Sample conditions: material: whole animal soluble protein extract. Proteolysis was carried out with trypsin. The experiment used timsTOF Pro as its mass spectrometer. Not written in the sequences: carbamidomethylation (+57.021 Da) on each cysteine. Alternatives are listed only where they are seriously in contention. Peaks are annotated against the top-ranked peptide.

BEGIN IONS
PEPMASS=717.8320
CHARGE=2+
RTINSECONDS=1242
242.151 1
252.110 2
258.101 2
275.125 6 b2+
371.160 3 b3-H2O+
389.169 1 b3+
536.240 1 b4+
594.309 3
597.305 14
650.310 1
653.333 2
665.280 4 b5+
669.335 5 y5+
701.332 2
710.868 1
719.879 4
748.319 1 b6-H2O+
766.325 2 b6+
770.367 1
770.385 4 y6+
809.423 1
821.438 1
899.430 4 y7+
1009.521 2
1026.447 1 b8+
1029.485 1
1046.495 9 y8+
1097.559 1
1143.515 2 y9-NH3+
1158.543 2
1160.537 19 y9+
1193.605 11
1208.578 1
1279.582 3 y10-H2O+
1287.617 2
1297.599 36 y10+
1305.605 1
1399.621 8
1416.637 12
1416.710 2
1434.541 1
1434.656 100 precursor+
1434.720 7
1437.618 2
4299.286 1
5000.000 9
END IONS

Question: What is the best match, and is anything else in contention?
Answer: HHNFETPYAYR
Match probability: 99%

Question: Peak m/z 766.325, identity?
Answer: Identity of m/z 766.325: b6+ - the first 6 residues (HHNFET), charge 1+.

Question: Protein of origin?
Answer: Ig-like domain-containing protein (EDS130_LOCUS4073, A0A813RV22, Adineta ricciae), residues 26 to 36 (shared; other genes: 9).

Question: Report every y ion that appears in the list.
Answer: y5, y6, y7, y8, y9 and y10.

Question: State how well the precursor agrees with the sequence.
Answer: By calculation the m/z is 717.8311, which means an error of +1.3 ppm.